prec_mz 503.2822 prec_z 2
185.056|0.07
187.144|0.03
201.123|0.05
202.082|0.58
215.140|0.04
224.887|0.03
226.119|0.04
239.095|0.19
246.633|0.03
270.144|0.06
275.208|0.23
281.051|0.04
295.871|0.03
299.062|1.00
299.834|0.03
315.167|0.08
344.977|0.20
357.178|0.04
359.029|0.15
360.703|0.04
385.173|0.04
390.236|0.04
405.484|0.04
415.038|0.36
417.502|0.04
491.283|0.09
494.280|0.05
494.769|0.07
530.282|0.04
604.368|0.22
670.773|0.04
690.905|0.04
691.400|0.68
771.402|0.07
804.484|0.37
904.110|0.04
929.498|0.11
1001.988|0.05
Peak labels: [(275.208, "y2 +KK"), (390.236, "y3 +D"), (491.283, "y4 +T"), (604.368, "y5 +L"), (691.400, "y6 +S"), (804.484, "y7 +L"), (202.082, "b2 +SN"), (315.167, "b3 +L"), (185.056, "b2-NH3"), (385.173, "b4-NH3"), (494.280, "precursor-H2O^2+"), (494.769, "precursor-NH3^2+"), (187.144, "int. LT-CO"), (201.123, "int. LS"), (215.140, "int. LT")]
Candidate peptides:
1) SNLSLTDKK (confidence 0.99)
Elemental formula: C42H76N12O16; Calculated monoisotopic mass: 1004.5502 Da; Error: -0.4 ppm; Organism: Saccharomyces cerevisiae; Neutral mass: 1004.550 Da; Order taken from the database: S1-N2

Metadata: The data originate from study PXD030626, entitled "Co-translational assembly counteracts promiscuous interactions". Species sampled: Saccharomyces cerevisiae. The study asks whether structural motifs in yeast nucleoporins drive co-translational assembly of nuclear pore subcomplexes. Quantitative mass spectrometry of StrepII-tagged Nsp1 pull-downs compared complex composition between Nup57 wild-type and Nup57 mutant strains (alpha-beta domain deletion and CCS1 chimeras with Nup82). The sample: material: affinity pull-down eluate. The enzyme used for digestion was trypsin. The instrument used was Orbitrap Fusion Lumos. Note that fragments of known charge are reported as if singly charged.